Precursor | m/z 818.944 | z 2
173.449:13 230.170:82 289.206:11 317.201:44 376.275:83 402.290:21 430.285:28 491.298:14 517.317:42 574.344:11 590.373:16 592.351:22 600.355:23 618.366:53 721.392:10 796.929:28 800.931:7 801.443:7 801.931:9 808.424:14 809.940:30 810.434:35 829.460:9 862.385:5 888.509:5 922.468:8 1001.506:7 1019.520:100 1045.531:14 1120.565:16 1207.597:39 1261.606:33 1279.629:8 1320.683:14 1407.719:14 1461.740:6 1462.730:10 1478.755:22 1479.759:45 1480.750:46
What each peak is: 376.275 y1, 491.298 y2, 592.351 y3, 721.392 y4, 808.424 y5, 922.468 y6, 1019.520 y7, 1120.565 y8, 1207.597 y9, 1320.683 y10, 317.201 b1, 430.285 b2, 517.317 b3, 618.366 b4, 829.460 b6, 1045.531 b8, 1261.606 b10, 574.344 y3-H2O, 1001.506 y7-H2O, 600.355 b4-H2O, 289.206 a1, 402.290 a2, 590.373 a4, 809.940 prec-H2O++, 810.434 prec-NH3++, 230.170 cleaved tag
Sequences that fit:
- [+229.1629]-SISTPNSETDK[+229.1629] | 99%
Modified residues: a TMT 6/10/11-plex tag on the N-terminus and a TMT 6/10/11-plex tag on K11
Molecular formula: C63[13C]8H119N15[15N]2O26
Calculated mass: 1635.8721 Da
Cleavages seen: 10 of 10
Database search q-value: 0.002
Measured neutral mass: 1635.873 Da
Termini: one end was not made by the enzyme
Residues whose order the peaks leave open: none

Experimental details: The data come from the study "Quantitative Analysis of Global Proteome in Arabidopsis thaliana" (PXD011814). The sample was sourced from Arabidopsis thaliana. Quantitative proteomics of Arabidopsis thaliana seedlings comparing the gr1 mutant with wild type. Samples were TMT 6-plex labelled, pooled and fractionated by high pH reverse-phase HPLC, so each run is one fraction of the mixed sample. Experimental condition: material: seedling. Proteins were subjected to digestion with trypsin. Instrument: Q Exactive, HCD.